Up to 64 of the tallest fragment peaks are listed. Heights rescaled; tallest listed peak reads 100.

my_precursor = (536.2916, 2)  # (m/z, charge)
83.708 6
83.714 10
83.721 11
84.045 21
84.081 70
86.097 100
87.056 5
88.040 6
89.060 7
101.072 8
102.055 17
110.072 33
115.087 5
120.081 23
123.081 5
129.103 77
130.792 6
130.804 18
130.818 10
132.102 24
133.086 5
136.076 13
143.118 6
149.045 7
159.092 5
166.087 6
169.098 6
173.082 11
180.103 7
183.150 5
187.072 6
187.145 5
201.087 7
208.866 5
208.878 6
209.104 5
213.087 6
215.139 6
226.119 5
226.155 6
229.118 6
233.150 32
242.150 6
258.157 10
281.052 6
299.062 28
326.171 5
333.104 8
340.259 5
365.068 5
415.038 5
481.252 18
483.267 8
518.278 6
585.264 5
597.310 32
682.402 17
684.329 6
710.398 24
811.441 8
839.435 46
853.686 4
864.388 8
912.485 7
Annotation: y(1) at 132.102 | y(2) at 233.150 | b(2) at 258.157 | b(4) at 483.267 | b(5) at 597.310 | b(6) at 710.398 | b(7) at 839.435 | y(2)-18 at 215.139 | a(6) at 682.402 | a(7) at 811.441 | E-18 immonium at 84.045 | L/I immonium at 86.097 | N immonium at 87.056 | Q immonium at 101.072 | E immonium at 102.055
Match: TRPQNIETL, high
Modifications: none
Error: -3.1 ppm
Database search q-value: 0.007
Protein: Sperm-associated antigen 6 (SPAG6, O75602)
Protein positions: 29-37
Species: Homo sapiens
Precursor neutral mass: 1070.569 Da

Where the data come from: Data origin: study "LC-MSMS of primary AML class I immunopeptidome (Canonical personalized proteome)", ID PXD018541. Sampled organism(s): Homo sapiens. The samples were not digested with a protease. The peptides were measured on Q Exactive HF.